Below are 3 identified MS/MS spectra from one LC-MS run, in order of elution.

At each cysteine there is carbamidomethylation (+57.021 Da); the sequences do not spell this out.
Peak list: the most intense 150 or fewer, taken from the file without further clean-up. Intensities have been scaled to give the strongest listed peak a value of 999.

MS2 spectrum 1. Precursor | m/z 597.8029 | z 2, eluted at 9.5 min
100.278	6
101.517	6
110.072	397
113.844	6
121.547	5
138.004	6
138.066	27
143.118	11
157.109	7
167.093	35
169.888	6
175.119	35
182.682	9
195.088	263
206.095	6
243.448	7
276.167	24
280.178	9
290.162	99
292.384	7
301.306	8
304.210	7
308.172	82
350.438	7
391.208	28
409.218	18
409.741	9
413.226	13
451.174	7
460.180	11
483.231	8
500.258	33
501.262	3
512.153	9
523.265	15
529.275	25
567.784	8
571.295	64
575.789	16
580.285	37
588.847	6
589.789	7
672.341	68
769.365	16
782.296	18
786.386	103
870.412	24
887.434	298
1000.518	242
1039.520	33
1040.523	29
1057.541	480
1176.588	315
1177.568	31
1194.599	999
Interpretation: HGLTNTASHTR
Conf.: 0.99
Modifications: none; Formula: C48H79N19O17; Monoisotopic mass: 1193.5901 Da; Error: +0.9 ppm; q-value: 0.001; Neutral mass: 1193.591 Da
Peak identities: 110.072 -> immonium H, 157.109 -> y1-H2O, 167.093 -> a2, 175.119 -> y1, 195.088 -> b2, 276.167 -> y2, 280.178 -> a3, 290.162 -> b3-H2O, 308.172 -> b3, 391.208 -> b4-H2O, 409.218 -> b4, 413.226 -> y3, 483.231 -> y4-NH3, 500.258 -> y4, 501.262 -> y4 M+1, 523.265 -> b5, 529.275 -> y10^2, 571.295 -> y5, 672.341 -> y6, 769.365 -> y7-NH3, 786.386 -> y7, 870.412 -> y8-NH3, 887.434 -> y8, 1000.518 -> y9, 1039.520 -> y10-H2O, 1040.523 -> y10-H2O M+1, 1057.541 -> y10, 1194.599 -> prec

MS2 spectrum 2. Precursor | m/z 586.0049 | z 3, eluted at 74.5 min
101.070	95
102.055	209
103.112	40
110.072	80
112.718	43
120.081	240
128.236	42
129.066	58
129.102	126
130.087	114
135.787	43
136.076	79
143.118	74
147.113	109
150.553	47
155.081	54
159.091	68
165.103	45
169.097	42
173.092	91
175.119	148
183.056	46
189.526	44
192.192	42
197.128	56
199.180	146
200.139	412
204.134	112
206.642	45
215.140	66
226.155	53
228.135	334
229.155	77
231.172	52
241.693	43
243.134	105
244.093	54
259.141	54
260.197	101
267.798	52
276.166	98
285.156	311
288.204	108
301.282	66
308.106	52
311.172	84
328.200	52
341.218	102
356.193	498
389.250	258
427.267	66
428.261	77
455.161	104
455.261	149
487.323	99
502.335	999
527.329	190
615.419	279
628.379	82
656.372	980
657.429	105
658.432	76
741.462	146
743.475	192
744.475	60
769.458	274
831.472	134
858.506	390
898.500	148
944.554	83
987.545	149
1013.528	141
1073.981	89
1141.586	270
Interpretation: RLGTVEIEDQIIITR
Conf.: 0.99
Modifications: none; Formula: C76H134N22O25; Monoisotopic mass: 1754.9890 Da; Error: +2.2 ppm; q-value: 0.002; Neutral mass: 1754.993 Da
Peak identities: 101.070 -> immonium Q, 102.055 -> immonium E, 175.119 -> y1, 197.128 -> int. IT-H2O, 215.140 -> int. IT, 243.134 -> int. EI, 244.093 -> int. DQ, 259.141 -> y2-NH3, 276.166 -> y2, 389.250 -> y3, 428.261 -> b4, 502.335 -> y4, 527.329 -> b5, 615.419 -> y5, 628.379 -> a6, 656.372 -> b6, 741.462 -> a7, 743.475 -> y6, 744.475 -> y6 M+1, 769.458 -> b7, 858.506 -> y7, 898.500 -> b8, 987.545 -> y8, 1013.528 -> b9, 1141.586 -> b10

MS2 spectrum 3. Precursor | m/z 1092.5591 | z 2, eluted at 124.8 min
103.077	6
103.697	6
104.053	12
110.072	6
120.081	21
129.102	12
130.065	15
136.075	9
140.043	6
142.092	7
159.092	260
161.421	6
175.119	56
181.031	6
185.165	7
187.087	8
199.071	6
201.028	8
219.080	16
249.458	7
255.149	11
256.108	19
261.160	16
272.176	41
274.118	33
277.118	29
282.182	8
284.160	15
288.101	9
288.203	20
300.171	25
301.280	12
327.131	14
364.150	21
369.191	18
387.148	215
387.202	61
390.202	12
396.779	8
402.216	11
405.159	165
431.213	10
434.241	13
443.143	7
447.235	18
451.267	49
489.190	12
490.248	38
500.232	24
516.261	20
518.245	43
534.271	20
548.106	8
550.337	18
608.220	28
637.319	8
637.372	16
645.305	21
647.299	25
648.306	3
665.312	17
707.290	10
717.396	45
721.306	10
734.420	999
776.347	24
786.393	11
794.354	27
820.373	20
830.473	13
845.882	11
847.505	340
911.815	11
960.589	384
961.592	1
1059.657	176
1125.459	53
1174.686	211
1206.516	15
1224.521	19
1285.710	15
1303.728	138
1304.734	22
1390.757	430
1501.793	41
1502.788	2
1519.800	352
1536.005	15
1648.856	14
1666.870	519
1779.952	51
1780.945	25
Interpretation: MSWLFESEDVLLPSVYLR
Conf.: 0.99
Modifications: none; Formula: C102H154N22O29S; Monoisotopic mass: 2183.0973 Da; Error: +2.9 ppm; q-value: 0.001; Neutral mass: 2183.104 Da
Peak identities: 104.053 -> immonium M, 120.081 -> immonium F, 136.075 -> immonium Y, 159.092 -> immonium W, 175.119 -> y1, 219.080 -> b2, 256.108 -> int. SW-H2O, 261.160 -> int. LF, 272.176 -> int. WL-CO, 274.118 -> int. SW, 277.118 -> int. FE, 284.160 -> int. PSV, 288.203 -> y2, 300.171 -> int. WL, 364.150 -> int. FES, 369.191 -> int. SWL-H2O, 387.148 -> b3-H2O, 387.202 -> int. SWL, 390.202 -> int. LFE, 405.159 -> b3, 434.241 -> y3-NH3, 451.267 -> y3, 490.248 -> a4, 500.232 -> b4-H2O, 518.245 -> b4, 534.271 -> int. SWLF, 550.337 -> y4, 637.319 -> a5, 637.372 -> y5, 647.299 -> b5-H2O, 648.306 -> b5-H2O M+1, 665.312 -> b5, 717.396 -> y6-NH3, 734.420 -> y6, 776.347 -> b6-H2O, 794.354 -> b6, 830.473 -> y7-NH3, 847.505 -> y7, 960.589 -> y8, 961.592 -> y8 M+1, 1059.657 -> y9, 1125.459 -> b9, 1174.686 -> y10, 1206.516 -> b10-H2O, 1224.521 -> b10, 1285.710 -> y11-H2O, 1303.728 -> y11, 1304.734 -> y11 M+1, 1390.757 -> y12, 1501.793 -> y13-H2O, 1502.788 -> y13-H2O M+1, 1519.800 -> y13, 1648.856 -> y14-H2O, 1666.870 -> y14, 1779.952 -> y15, 1780.945 -> y15 M+1

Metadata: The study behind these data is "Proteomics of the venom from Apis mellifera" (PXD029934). The sample is from Apis mellifera. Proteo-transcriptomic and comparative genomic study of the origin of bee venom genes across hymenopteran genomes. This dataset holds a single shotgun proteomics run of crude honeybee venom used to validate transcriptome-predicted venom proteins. Recorded for this sample: material: crude venom. Proteins were cut into peptides with trypsin. Acquisition instrument: Q Exactive HF-X.